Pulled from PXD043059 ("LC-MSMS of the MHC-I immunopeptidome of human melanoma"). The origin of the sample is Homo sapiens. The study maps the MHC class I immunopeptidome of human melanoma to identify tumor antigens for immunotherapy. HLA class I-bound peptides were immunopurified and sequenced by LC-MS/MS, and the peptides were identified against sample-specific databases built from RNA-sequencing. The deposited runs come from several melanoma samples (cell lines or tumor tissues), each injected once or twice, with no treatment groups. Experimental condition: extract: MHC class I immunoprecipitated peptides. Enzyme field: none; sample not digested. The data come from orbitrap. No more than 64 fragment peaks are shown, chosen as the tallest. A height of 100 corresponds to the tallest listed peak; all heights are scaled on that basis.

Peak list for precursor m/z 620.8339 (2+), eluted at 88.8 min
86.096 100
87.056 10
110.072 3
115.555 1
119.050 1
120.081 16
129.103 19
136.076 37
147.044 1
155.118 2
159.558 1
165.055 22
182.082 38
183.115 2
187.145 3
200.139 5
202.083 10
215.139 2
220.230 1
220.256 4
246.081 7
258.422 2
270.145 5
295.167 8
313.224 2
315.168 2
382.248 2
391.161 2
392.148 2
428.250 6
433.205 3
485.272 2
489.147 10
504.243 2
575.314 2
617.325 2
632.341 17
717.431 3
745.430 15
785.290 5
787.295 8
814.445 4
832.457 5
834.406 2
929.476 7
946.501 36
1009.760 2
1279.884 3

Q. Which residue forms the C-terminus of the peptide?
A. Tyrosine (Y).

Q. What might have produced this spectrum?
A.
1. KIADFGLSNLY: very high

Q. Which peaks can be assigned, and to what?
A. imm L/I 86.096, imm N 87.056, imm F 120.081, imm Y 136.076, y1 182.082, int SN 202.083, y2 295.167, b3 313.224, int LSN 315.168, int ADFG 391.161, b4 428.250, b5 575.314, b6 632.341, a7 717.431, b7 745.430, b8-H2O 814.445, b8 832.457, b9-NH3 929.476, b9 946.501